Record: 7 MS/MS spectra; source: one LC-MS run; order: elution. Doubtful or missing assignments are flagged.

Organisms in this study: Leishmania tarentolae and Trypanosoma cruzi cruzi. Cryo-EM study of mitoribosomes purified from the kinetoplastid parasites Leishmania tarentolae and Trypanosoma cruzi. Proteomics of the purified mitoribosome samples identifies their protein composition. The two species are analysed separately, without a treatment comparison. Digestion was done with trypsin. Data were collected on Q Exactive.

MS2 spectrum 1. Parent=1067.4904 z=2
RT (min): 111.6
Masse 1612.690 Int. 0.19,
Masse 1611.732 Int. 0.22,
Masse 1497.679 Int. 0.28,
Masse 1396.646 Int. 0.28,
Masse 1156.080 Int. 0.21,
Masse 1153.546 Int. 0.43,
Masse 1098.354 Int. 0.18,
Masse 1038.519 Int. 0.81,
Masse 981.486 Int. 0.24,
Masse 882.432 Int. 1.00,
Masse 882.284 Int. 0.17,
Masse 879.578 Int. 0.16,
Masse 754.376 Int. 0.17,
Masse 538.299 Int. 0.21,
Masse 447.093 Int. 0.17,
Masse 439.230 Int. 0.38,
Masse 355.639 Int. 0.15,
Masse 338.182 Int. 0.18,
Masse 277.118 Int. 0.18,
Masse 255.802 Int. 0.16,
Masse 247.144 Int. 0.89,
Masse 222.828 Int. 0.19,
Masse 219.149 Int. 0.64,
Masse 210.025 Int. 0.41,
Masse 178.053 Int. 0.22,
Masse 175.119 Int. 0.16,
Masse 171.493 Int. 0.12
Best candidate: FVFENTNEN[Deamidated]GVGASEVTYR - 99%
Monoisotopic mass: 2132.9651 Da; Cleavages seen: 12 of 18; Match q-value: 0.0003
Annotated peaks:
Masse 1612.690 Int. 0.19 [none],
Masse 1611.732 Int. 0.22 [y15],
Masse 1497.679 Int. 0.28 [y14],
Masse 1396.646 Int. 0.28 [y13],
Masse 1156.080 Int. 0.21 [none],
Masse 1153.546 Int. 0.43 [y11],
Masse 1098.354 Int. 0.18 [none],
Masse 1038.519 Int. 0.81 [y10],
Masse 981.486 Int. 0.24 [none],
Masse 882.432 Int. 1.00 [y8],
Masse 882.284 Int. 0.17 [none],
Masse 879.578 Int. 0.16 [none],
Masse 754.376 Int. 0.17 [y6],
Masse 538.299 Int. 0.21 [y4],
Masse 447.093 Int. 0.17 [none],
Masse 439.230 Int. 0.38 [y3],
Masse 355.639 Int. 0.15 [none],
Masse 338.182 Int. 0.18 [y2],
Masse 277.118 Int. 0.18 [FE internal],
Masse 255.802 Int. 0.16 [none],
Masse 247.144 Int. 0.89 [b2],
Masse 222.828 Int. 0.19 [none],
Masse 219.149 Int. 0.64 [a2],
Masse 210.025 Int. 0.41 [none],
Masse 178.053 Int. 0.22 [none],
Masse 175.119 Int. 0.16 [y1],
Masse 171.493 Int. 0.12 [none]

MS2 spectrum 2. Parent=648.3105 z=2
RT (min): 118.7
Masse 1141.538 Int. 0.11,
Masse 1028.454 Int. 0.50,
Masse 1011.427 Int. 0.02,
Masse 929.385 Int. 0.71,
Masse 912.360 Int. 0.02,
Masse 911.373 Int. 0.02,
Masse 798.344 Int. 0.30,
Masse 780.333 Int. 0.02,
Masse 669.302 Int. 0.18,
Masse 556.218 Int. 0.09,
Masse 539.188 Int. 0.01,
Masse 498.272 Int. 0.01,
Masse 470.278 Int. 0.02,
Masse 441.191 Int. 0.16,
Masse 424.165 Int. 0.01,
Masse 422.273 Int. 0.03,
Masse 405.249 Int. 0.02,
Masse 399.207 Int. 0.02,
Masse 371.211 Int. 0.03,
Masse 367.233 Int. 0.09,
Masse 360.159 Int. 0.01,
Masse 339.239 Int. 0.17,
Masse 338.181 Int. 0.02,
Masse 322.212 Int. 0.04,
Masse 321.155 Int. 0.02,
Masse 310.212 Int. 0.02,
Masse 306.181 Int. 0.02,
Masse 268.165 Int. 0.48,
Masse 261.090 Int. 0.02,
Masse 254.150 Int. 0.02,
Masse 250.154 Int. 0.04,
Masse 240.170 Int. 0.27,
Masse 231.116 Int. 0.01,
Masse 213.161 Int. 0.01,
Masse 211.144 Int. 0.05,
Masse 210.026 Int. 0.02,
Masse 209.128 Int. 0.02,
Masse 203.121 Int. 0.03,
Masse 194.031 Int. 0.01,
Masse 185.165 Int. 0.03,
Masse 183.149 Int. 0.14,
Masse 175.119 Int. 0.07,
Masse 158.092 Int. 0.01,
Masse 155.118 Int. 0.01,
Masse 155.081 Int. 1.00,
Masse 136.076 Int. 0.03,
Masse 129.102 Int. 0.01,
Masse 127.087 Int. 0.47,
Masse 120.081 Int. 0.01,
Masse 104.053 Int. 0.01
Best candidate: GPIVMELDCYR - 99%
Monoisotopic mass: 1294.6050 Da; Cleavages seen: 9 of 10
Annotated peaks:
Masse 1141.538 Int. 0.11 [y9],
Masse 1028.454 Int. 0.50 [y8],
Masse 1011.427 Int. 0.02 [y8-NH3],
Masse 929.385 Int. 0.71 [y7],
Masse 912.360 Int. 0.02 [y7-NH3],
Masse 911.373 Int. 0.02 [y7-H2O],
Masse 798.344 Int. 0.30 [y6],
Masse 780.333 Int. 0.02 [y6-H2O],
Masse 669.302 Int. 0.18 [y5],
Masse 556.218 Int. 0.09 [y4],
Masse 539.188 Int. 0.01 [y4-NH3],
Masse 498.272 Int. 0.01 [b5],
Masse 470.278 Int. 0.02 [a5],
Masse 441.191 Int. 0.16 [y3],
Masse 424.165 Int. 0.01 [y3-NH3],
Masse 422.273 Int. 0.03 [none],
Masse 405.249 Int. 0.02 [none],
Masse 399.207 Int. 0.02 [none],
Masse 371.211 Int. 0.03 [none],
Masse 367.233 Int. 0.09 [b4],
Masse 360.159 Int. 0.01 [VME internal],
Masse 339.239 Int. 0.17 [a4],
Masse 338.181 Int. 0.02 [y2],
Masse 322.212 Int. 0.04 [none],
Masse 321.155 Int. 0.02 [y2-NH3],
Masse 310.212 Int. 0.02 [PIV internal],
Masse 306.181 Int. 0.02 [none],
Masse 268.165 Int. 0.48 [b3],
Masse 261.090 Int. 0.02 [ME internal],
Masse 254.150 Int. 0.02 [none],
Masse 250.154 Int. 0.04 [b3-H2O],
Masse 240.170 Int. 0.27 [a3],
Masse 231.116 Int. 0.01 [VM internal],
Masse 213.161 Int. 0.01 [IV internal],
Masse 211.144 Int. 0.05 [PI internal],
Masse 210.026 Int. 0.02 [none],
Masse 209.128 Int. 0.02 [none],
Masse 203.121 Int. 0.03 [VM-CO internal],
Masse 194.031 Int. 0.01 [none],
Masse 185.165 Int. 0.03 [IV-CO internal],
Masse 183.149 Int. 0.14 [PI-CO internal],
Masse 175.119 Int. 0.07 [y1],
Masse 158.092 Int. 0.01 [y1-NH3],
Masse 155.118 Int. 0.01 [none],
Masse 155.081 Int. 1.00 [b2],
Masse 136.076 Int. 0.03 [immonium Y],
Masse 129.102 Int. 0.01 [none],
Masse 127.087 Int. 0.47 [a2],
Masse 120.081 Int. 0.01 [none],
Masse 104.053 Int. 0.01 [immonium M]

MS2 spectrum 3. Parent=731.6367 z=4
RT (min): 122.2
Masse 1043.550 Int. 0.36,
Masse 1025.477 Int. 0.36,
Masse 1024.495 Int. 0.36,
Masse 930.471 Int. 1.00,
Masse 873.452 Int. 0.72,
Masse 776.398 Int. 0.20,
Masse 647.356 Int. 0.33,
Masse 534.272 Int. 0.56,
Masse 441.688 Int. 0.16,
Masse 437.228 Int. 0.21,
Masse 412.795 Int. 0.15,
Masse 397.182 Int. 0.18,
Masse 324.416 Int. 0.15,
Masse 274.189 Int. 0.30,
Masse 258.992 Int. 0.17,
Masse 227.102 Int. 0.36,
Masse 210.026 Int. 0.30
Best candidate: STAHGNQLTNPSSKLTAAVLGPELMEVR as its M+2 isotope - 90%
Monoisotopic mass: 2920.5077 Da; Cleavages seen: 9 of 27; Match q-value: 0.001
Annotated peaks:
Masse 1043.550 Int. 0.36 [y9],
Masse 1025.477 Int. 0.36 [none],
Masse 1024.495 Int. 0.36 [b10],
Masse 930.471 Int. 1.00 [y8],
Masse 873.452 Int. 0.72 [y7],
Masse 776.398 Int. 0.20 [y6],
Masse 647.356 Int. 0.33 [y5],
Masse 534.272 Int. 0.56 [y4],
Masse 441.688 Int. 0.16 [none],
Masse 437.228 Int. 0.21 [y7++],
Masse 412.795 Int. 0.15 [none],
Masse 397.182 Int. 0.18 [b4],
Masse 324.416 Int. 0.15 [none],
Masse 274.189 Int. 0.30 [y2],
Masse 258.992 Int. 0.17 [none],
Masse 227.102 Int. 0.36 [PE internal],
Masse 210.026 Int. 0.30 [none]

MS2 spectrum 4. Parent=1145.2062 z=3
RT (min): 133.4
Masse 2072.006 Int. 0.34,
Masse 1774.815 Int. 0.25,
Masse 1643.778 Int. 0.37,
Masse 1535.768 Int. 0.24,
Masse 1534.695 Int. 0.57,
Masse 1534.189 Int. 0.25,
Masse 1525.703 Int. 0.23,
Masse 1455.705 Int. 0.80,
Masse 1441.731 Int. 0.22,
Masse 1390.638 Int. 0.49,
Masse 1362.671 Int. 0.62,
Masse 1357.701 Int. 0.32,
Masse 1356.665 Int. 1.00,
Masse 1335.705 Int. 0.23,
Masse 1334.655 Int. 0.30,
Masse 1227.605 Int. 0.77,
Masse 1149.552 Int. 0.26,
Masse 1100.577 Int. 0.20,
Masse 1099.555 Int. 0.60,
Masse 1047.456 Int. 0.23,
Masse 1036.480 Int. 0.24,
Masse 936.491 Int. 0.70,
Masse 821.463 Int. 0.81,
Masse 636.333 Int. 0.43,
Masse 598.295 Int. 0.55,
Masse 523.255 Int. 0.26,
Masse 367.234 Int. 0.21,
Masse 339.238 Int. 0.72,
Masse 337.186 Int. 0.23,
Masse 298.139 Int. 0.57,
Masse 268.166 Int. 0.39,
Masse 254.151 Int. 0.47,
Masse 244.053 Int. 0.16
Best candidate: IGPVGTEPTQFNVPAEMGMVEQYDNLQYKR with a sodium ion in place of a proton (+21.982 Da); the site is not settled - 40%; else something unlisted - 60%
Annotated peaks:
Masse 2072.006 Int. 0.34 [none],
Masse 1774.815 Int. 0.25 [y14],
Masse 1643.778 Int. 0.37 [y13],
Masse 1535.768 Int. 0.24 [none],
Masse 1534.695 Int. 0.57 [y26++ M+1],
Masse 1534.189 Int. 0.25 [y26++],
Masse 1525.703 Int. 0.23 [y26-NH3++],
Masse 1455.705 Int. 0.80 [y11],
Masse 1441.731 Int. 0.22 [none],
Masse 1390.638 Int. 0.49 [none],
Masse 1362.671 Int. 0.62 [b13],
Masse 1357.701 Int. 0.32 [none],
Masse 1356.665 Int. 1.00 [y10],
Masse 1335.705 Int. 0.23 [none],
Masse 1334.655 Int. 0.30 [none],
Masse 1227.605 Int. 0.77 [y9],
Masse 1149.552 Int. 0.26 [b11],
Masse 1100.577 Int. 0.20 [none],
Masse 1099.555 Int. 0.60 [y8],
Masse 1047.456 Int. 0.23 [none],
Masse 1036.480 Int. 0.24 [y17++],
Masse 936.491 Int. 0.70 [y7],
Masse 821.463 Int. 0.81 [y6],
Masse 636.333 Int. 0.43 [none],
Masse 598.295 Int. 0.55 [none],
Masse 523.255 Int. 0.26 [none],
Masse 367.234 Int. 0.21 [b4],
Masse 339.238 Int. 0.72 [a4],
Masse 337.186 Int. 0.23 [none],
Masse 298.139 Int. 0.57 [PAE internal],
Masse 268.166 Int. 0.39 [b3],
Masse 254.151 Int. 0.47 [GPV internal],
Masse 244.053 Int. 0.16 [none]

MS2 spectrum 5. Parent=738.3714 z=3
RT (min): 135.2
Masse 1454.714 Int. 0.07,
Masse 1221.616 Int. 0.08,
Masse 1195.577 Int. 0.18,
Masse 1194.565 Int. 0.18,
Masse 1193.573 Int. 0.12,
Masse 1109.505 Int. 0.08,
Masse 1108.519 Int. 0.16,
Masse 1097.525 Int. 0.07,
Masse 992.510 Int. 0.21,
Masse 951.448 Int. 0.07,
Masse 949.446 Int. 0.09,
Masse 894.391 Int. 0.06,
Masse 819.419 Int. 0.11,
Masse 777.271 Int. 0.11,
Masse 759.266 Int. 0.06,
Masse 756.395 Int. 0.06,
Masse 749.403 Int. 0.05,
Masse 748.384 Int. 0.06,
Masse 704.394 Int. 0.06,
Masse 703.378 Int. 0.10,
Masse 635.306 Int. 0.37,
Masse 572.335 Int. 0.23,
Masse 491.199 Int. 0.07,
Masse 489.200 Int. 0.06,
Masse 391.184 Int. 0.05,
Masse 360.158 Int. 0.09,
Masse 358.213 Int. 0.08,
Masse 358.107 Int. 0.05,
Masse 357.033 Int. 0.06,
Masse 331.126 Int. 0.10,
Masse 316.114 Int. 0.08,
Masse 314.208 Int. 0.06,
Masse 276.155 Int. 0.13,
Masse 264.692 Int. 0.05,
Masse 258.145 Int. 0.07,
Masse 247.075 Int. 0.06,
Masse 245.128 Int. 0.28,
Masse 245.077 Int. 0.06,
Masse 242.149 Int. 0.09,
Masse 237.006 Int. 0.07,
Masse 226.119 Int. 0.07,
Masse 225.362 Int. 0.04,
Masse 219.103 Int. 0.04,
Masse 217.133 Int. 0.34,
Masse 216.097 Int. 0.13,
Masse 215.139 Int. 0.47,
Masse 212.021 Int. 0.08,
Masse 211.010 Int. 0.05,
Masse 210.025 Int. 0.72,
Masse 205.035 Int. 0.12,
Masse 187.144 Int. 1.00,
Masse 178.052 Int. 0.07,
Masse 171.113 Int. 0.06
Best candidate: TIVATGSEPTELPFLPFDEK and a sodium ion in place of a proton (+21.982 Da), position not fixed by the fragments - 40%; else something unlisted - 60%
Annotated peaks:
Masse 1454.714 Int. 0.07 [y12],
Masse 1221.616 Int. 0.08 [b12],
Masse 1195.577 Int. 0.18 [none],
Masse 1194.565 Int. 0.18 [none],
Masse 1193.573 Int. 0.12 [none],
Masse 1109.505 Int. 0.08 [none],
Masse 1108.519 Int. 0.16 [b11],
Masse 1097.525 Int. 0.07 [none],
Masse 992.510 Int. 0.21 [y8],
Masse 951.448 Int. 0.07 [none],
Masse 949.446 Int. 0.09 [none],
Masse 894.391 Int. 0.06 [none],
Masse 819.419 Int. 0.11 [none],
Masse 777.271 Int. 0.11 [none],
Masse 759.266 Int. 0.06 [none],
Masse 756.395 Int. 0.06 [none],
Masse 749.403 Int. 0.05 [none],
Masse 748.384 Int. 0.06 [y6],
Masse 704.394 Int. 0.06 [none],
Masse 703.378 Int. 0.10 [none],
Masse 635.306 Int. 0.37 [y5],
Masse 572.335 Int. 0.23 [none],
Masse 491.199 Int. 0.07 [none],
Masse 489.200 Int. 0.06 [PFDE internal],
Masse 391.184 Int. 0.05 [y3],
Masse 360.158 Int. 0.09 [PFD internal],
Masse 358.213 Int. 0.08 [LPF internal],
Masse 358.107 Int. 0.05 [none],
Masse 357.033 Int. 0.06 [none],
Masse 331.126 Int. 0.10 [none],
Masse 316.114 Int. 0.08 [none],
Masse 314.208 Int. 0.06 [b3],
Masse 276.155 Int. 0.13 [y2],
Masse 264.692 Int. 0.05 [none],
Masse 258.145 Int. 0.07 [y2-H2O],
Masse 247.075 Int. 0.06 [none],
Masse 245.128 Int. 0.28 [none],
Masse 245.077 Int. 0.06 [none],
Masse 242.149 Int. 0.09 [none],
Masse 237.006 Int. 0.07 [none],
Masse 226.119 Int. 0.07 [none],
Masse 225.362 Int. 0.04 [none],
Masse 219.103 Int. 0.04 [none],
Masse 217.133 Int. 0.34 [none],
Masse 216.097 Int. 0.13 [none],
Masse 215.139 Int. 0.47 [b2],
Masse 212.021 Int. 0.08 [none],
Masse 211.010 Int. 0.05 [none],
Masse 210.025 Int. 0.72 [none],
Masse 205.035 Int. 0.12 [none],
Masse 187.144 Int. 1.00 [a2],
Masse 178.052 Int. 0.07 [none],
Masse 171.113 Int. 0.06 [none]

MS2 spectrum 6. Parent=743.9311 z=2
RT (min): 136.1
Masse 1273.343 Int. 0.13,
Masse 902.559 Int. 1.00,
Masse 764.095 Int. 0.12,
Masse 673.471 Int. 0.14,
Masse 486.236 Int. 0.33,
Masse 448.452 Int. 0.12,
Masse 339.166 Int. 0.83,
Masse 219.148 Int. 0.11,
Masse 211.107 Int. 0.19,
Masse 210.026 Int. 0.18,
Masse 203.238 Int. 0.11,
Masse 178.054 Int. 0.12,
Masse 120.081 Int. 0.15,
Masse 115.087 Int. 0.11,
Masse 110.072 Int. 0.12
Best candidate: LN[Ammonia-loss]QFVPLALVHPR - 35%; else something unlisted - 65%
Annotated peaks:
Masse 1273.343 Int. 0.13 [none],
Masse 902.559 Int. 1.00 [y8],
Masse 764.095 Int. 0.12 [none],
Masse 673.471 Int. 0.14 [none],
Masse 486.236 Int. 0.33 [b4],
Masse 448.452 Int. 0.12 [none],
Masse 339.166 Int. 0.83 [b3],
Masse 219.148 Int. 0.11 [none],
Masse 211.107 Int. 0.19 [b2],
Masse 210.026 Int. 0.18 [none],
Masse 203.238 Int. 0.11 [none],
Masse 178.054 Int. 0.12 [none],
Masse 120.081 Int. 0.15 [immonium F],
Masse 115.087 Int. 0.11 [none],
Masse 110.072 Int. 0.12 [immonium H]

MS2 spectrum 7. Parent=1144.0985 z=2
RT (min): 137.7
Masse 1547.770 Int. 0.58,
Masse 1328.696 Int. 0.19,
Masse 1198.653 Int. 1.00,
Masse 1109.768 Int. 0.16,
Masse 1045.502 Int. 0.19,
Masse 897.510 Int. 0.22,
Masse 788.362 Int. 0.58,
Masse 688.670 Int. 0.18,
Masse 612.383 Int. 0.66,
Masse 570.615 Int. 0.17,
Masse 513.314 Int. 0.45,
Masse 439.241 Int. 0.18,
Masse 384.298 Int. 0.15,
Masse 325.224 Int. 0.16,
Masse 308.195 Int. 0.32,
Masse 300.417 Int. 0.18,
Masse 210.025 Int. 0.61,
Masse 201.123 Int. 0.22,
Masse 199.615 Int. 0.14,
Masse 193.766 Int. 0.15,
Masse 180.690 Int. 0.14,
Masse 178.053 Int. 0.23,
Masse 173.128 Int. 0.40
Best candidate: SLTPPLMGYEPGFGLDVPQLR - 90%
Monoisotopic mass: 2286.1718 Da; Cleavages seen: 6 of 20; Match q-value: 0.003
Annotated peaks:
Masse 1547.770 Int. 0.58 [y14],
Masse 1328.696 Int. 0.19 [none],
Masse 1198.653 Int. 1.00 [y11],
Masse 1109.768 Int. 0.16 [none],
Masse 1045.502 Int. 0.19 [none],
Masse 897.510 Int. 0.22 [y8],
Masse 788.362 Int. 0.58 [none],
Masse 688.670 Int. 0.18 [none],
Masse 612.383 Int. 0.66 [y5],
Masse 570.615 Int. 0.17 [none],
Masse 513.314 Int. 0.45 [y4],
Masse 439.241 Int. 0.18 [none],
Masse 384.298 Int. 0.15 [none],
Masse 325.224 Int. 0.16 [none],
Masse 308.195 Int. 0.32 [PPL internal],
Masse 300.417 Int. 0.18 [none],
Masse 210.025 Int. 0.61 [none],
Masse 201.123 Int. 0.22 [b2],
Masse 199.615 Int. 0.14 [none],
Masse 193.766 Int. 0.15 [none],
Masse 180.690 Int. 0.14 [none],
Masse 178.053 Int. 0.23 [none],
Masse 173.128 Int. 0.40 [a2]